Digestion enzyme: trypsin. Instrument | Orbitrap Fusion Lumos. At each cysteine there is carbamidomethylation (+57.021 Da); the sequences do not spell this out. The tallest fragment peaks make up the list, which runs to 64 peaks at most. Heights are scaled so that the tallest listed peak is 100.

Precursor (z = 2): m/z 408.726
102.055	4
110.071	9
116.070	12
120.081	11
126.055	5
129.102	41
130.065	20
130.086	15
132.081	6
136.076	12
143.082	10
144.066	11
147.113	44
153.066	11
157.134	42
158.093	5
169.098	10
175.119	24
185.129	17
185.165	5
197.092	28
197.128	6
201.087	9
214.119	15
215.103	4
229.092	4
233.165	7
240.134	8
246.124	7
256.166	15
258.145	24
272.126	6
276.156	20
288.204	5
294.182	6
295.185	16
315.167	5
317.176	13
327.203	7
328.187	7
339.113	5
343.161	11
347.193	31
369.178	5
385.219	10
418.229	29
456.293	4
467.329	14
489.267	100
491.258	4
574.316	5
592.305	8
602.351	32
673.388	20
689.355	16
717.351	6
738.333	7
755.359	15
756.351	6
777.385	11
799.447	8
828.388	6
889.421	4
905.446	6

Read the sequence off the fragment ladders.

The uncharged mass of the precursor at m/z 408.726 (2+) is 815.437 Da.

y ladder from the C-terminus, baseline water + proton = 19.018:
y1 147.113: +128.095 = K
y2 276.156: +129.043 = E
y3 347.193: +71.037 = A
y4 418.229: +71.036 = A
y5 489.267: +71.038 = A
y6 602.351: +113.084 = L/I
y7 673.388: +71.037 = A
What is left from the last y ion to MH+: 143.06 = T with the terminal +42.01

Start at 1.007 (a proton) and follow the b series from the N-terminus:
b1 144.066: +143.059 = T with the terminal +42.01
b2 215.103: +71.037 = A
b3 328.187: +113.084 = L/I

This spectrum was matched to [Acetyl]-TAIAAAEK, which has a computed mass of 815.439 Da. The mass differences alone cannot distinguish L from I.

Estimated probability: 99%
Annotated peaks:
m/z 102.06: E immonium
m/z 116.07: a1
m/z 129.10: y1-H2O
m/z 130.09: y1-NH3
m/z 143.08: int(AA)
m/z 144.07: b1
m/z 147.11: y1
m/z 157.13: int(AI-CO)
m/z 185.13: int(AI)
m/z 197.09: b2-H2O
m/z 201.09: int(AE)
m/z 214.12: int(AAA)
m/z 215.10: b2
m/z 256.17: int(AIA)
m/z 258.15: y2-H2O
m/z 272.13: int(AAE)
m/z 276.16: y2
m/z 327.20: int(AIAA)
m/z 328.19: b3
m/z 343.16: int(AAAE)
m/z 347.19: y3
m/z 418.23: y4
m/z 489.27: y5
m/z 602.35: y6
m/z 673.39: y7